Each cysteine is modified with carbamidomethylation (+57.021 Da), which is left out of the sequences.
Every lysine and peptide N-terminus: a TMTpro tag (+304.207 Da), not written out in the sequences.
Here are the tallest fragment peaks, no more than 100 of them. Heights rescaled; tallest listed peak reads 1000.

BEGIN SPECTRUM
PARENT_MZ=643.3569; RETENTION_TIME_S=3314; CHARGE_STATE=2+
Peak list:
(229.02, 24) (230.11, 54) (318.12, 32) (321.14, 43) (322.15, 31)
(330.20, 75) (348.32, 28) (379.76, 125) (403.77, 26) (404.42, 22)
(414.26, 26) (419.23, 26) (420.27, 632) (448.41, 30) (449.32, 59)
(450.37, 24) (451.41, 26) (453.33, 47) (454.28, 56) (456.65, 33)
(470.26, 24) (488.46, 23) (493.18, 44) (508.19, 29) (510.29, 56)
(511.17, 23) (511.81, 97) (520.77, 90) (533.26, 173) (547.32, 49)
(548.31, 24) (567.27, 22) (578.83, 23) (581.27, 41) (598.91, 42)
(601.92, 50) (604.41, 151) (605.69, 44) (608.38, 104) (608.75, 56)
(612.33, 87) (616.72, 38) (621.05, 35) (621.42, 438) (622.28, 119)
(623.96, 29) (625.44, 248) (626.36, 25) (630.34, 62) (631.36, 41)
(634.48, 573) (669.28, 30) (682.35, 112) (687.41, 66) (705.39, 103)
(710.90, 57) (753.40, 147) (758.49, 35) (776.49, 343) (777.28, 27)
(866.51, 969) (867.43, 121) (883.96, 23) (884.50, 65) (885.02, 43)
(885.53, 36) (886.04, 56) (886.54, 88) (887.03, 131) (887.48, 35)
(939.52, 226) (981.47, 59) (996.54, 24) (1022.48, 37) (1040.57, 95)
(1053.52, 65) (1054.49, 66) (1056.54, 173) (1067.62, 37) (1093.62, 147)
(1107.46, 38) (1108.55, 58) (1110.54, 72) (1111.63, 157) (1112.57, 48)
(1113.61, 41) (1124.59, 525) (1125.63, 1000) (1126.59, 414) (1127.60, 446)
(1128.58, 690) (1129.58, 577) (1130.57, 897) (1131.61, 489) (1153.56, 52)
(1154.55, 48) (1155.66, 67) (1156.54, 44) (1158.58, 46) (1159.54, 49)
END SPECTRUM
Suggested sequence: DLATAYTAR 99%
Cleavages seen: 8 of 8
Measured neutral mass: 1284.699 Da
Annotated peaks:
330.20  y_3-NH3
420.27  b_1
510.29  y_4
511.17  y_4 isotope
533.26  b_2
581.27  y_5
604.41  b_3
634.48  p-H2O++
682.35  y_6
687.41  b_4-H2O
705.39  b_4
753.40  y_7
758.49  b_5-H2O
776.49  b_5
866.51  y_8
867.43  y_8 isotope
939.52  b_6
1022.48  b_7-H2O
1040.57  b_7
1093.62  b_8-H2O
1111.63  b_8
1112.57  b_8 isotope

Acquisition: The sample was prepared from Streptomyces formicae. Protease for the digest: trypsin. Spectra were acquired by CID fragmentation; the instrument was Orbitrap Eclipse. Expect fragment mass errors of up to 0.5 m/z.